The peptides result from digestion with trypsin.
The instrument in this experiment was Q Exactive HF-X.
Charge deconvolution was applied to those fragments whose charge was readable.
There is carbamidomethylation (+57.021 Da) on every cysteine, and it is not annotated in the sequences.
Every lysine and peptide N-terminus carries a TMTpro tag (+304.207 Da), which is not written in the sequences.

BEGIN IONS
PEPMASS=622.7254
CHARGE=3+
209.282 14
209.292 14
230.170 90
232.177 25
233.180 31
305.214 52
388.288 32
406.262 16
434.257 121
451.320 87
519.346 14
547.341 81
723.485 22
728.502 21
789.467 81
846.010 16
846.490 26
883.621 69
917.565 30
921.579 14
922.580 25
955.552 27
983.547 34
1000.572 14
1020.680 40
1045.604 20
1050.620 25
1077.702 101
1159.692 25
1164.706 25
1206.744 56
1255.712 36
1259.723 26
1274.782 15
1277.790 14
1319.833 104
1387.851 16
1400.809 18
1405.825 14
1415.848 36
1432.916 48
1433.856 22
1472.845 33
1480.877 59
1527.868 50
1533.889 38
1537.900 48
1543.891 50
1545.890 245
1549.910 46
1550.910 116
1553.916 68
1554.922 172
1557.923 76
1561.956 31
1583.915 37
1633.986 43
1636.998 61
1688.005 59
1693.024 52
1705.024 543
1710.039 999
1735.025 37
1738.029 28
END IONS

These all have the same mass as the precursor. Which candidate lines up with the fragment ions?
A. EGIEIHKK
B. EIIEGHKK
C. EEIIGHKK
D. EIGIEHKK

B; EIIEGHKK. Count of matched b and y ions: 8 for A, 13 for B, 10 for C and 10 for D.

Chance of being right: 0.99
Assignments: 434.257 is b1; 1319.833 is y6; 1077.702 is y4; 451.320 is y1; 789.467 is b4; 547.341 is b2; 883.621 is y2; 1206.744 is y5; 305.214 is cleaved tag; 1432.916 is y7; 1020.680 is y3; 1415.848 is b7; 983.547 is b6; 955.552 is a6; 846.490 is b5; 406.262 is a1; 1387.851 is a7; 519.346 is a2